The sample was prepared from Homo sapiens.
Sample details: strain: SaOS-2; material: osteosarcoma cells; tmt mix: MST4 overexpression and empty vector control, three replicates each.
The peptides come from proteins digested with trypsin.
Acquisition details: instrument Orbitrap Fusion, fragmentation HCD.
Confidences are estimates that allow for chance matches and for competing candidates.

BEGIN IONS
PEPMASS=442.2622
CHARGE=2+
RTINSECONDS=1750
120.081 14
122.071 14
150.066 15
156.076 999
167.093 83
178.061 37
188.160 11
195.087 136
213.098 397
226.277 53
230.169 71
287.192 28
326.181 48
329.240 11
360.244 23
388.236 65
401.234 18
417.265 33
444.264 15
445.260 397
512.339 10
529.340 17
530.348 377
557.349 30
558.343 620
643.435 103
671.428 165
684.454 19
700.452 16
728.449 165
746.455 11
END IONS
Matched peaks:
y1	156.076
y2	213.098
y3	326.181
b1	287.192
b2	388.236
b3	445.260
b4	558.343
b5	671.428
b6	728.449
y2-18	195.087
a2	360.244
a3	417.265
a4	530.348
a5	643.435
a6	700.452
tag ion	230.169
First choice: (tmt)-GTGLLGH
Confidence in the match: very high, 98%
PTMs: a TMT 6/10/11-plex tag on the N-terminus | Calculated mass: 882.5126 Da | Mass error: -3.1 ppm | Intensity explained: 91% | Bond coverage: 6 of 6 | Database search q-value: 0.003 | From protein: Ubiquitin carboxyl-terminal hydrolase 48 (USP48, Q86UV5) | Residues: 1029-1035 | Taxon: Homo sapiens | Observed mass: 882.510 Da